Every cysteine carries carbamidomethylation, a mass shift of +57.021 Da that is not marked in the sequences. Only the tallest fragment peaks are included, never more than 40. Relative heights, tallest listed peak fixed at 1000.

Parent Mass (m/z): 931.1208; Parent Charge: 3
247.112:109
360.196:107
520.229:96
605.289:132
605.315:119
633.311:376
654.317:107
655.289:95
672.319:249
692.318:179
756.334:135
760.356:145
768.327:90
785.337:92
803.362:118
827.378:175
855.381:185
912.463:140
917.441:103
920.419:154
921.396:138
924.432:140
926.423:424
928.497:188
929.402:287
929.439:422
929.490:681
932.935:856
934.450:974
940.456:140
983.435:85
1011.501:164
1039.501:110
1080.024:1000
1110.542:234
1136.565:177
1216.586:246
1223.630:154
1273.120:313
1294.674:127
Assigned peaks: 1080.024 y19++; 1136.565 y20++; 1216.586 y21++; 1273.120 y22++; 247.112 b2; 360.196 b3; 520.229 b4; 633.311 b5; 605.315 a5
Candidates, best first:
  VM[Oxidation]LCIPQQTVETAHAEICGTIFEK [0.60]
Observed mass: 2790.341 Da

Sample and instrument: Sample origin: Arabidopsis thaliana. Conditions of this sample: extract: IgG bead affinity purification, in-gel tryptic digest. Protease used: trypsin. Mass spectrometer: maXis.